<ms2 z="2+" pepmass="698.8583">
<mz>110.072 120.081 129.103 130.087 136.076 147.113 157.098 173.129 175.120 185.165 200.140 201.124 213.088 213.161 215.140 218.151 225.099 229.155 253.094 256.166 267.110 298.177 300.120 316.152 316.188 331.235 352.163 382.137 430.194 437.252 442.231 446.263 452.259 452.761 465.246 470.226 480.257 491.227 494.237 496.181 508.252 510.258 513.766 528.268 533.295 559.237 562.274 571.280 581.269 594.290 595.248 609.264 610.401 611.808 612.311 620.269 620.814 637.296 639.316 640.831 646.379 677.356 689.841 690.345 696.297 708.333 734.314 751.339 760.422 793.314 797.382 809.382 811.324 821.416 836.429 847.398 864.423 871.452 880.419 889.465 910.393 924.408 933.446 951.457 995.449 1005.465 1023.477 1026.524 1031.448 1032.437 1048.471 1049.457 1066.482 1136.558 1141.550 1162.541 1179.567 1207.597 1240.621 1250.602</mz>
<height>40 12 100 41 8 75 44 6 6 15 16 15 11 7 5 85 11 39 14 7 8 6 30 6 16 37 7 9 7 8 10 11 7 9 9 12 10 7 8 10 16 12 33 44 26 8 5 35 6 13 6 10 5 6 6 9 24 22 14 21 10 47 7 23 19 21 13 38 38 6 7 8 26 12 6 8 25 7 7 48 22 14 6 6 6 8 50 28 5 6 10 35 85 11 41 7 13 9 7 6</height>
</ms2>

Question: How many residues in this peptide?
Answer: A total of 13 residues.

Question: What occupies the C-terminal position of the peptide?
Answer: Lysine, i.e. K.

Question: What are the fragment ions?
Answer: 147.113 y1 +K; 218.151 y2 +A; 533.295 y5 +LSD; 200.140 b2 +KA; 494.237 b4 +T[Phospho]I; 609.264 b5 +N[Deamidated]; 864.423 b8 +AIA; 1179.567 b11 +LSD; 1250.602 b12 +A; 129.103 y1-H2O; 130.087 y1-NH3; 201.124 y2-NH3; 316.152 y3-NH3; 847.398 b8-NH3; 480.257 b9-H2O++; 1162.541 b11-NH3; 581.269 a5; 836.429 a8; 690.345 p-NH3++; 256.166 internal AIA

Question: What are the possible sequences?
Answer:
#1 KAT[Phospho]IN[Deamidated]AIALSDAK, 98%

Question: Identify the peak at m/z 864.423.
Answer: The annotation at m/z 864.423 is b8, which stands for the first 8 residues (KATINAIA), charge 1+.

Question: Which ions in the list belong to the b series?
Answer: b2, b4, b5, b8, b11 and b12.

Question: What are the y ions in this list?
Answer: y1, y2 and y5.

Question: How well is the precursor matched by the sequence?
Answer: Calculated m/z 698.8578 implies an error of +0.7 ppm.